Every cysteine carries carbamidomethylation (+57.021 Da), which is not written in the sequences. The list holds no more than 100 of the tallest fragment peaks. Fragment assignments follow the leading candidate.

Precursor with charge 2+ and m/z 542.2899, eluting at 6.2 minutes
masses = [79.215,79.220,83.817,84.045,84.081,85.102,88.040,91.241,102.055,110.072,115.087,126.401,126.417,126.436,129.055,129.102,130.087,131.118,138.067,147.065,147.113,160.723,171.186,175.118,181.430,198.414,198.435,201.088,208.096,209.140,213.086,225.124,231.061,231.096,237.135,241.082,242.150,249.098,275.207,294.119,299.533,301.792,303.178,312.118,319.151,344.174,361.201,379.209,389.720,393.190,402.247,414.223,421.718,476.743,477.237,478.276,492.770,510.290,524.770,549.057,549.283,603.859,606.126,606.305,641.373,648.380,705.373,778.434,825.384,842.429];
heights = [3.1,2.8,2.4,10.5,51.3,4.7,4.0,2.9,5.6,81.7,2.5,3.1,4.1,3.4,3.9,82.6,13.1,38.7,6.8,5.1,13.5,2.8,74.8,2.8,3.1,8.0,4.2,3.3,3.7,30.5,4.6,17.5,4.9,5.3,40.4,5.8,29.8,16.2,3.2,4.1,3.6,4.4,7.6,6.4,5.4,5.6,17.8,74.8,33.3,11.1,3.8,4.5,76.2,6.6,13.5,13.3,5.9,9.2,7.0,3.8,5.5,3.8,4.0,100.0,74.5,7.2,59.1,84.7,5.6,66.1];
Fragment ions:
175.118 → y1+ +R
303.178 → y3+ +AG
402.247 → y4+ +V
549.283 → y5+ +M[Oxidation]
606.305 → y6+ +G
705.373 → y7+ +V
842.429 → y8+ +H
421.718 → y8++
242.150 → b2+ +LQ
379.209 → b3+ +H
478.276 → b4+ +V
641.373 → y7-CH4SO+
778.434 → y8-CH4SO+
389.720 → y8-CH4SO++
477.237 → y9-NH3++
225.124 → b2-NH3+
361.201 → b3-H2O+
510.290 → precursor-CH4SO++
209.140 → int. HV-CO
237.135 → int. HV
84.045 → immonium Q-NH3
110.072 → immonium H
Top hit: LQHVGM[Oxidation]VAGR (prob. 0.99)
PTMs: oxidation on M6; Monoisotopic mass: 1082.5655 Da; Share of listed intensity explained: 64%; Cleavages seen: 7 of 9; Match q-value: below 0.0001; Taxon: Sordaria macrospora; Measured neutral mass: 1082.565 Da; Stretches of unproven order: L1-Q2, A8-G9

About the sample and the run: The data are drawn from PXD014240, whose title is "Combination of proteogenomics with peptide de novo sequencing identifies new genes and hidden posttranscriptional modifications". The biological source of the sample is Sordaria macrospora. Sample conditions: strain: R19027 (wild type); genotype: wild type; genome: PRJNA391581; material: mycelium; time: 7 days; medium: BMM liquid medium; method: trypsin digestion, pH 8. Protease for the digest: trypsin.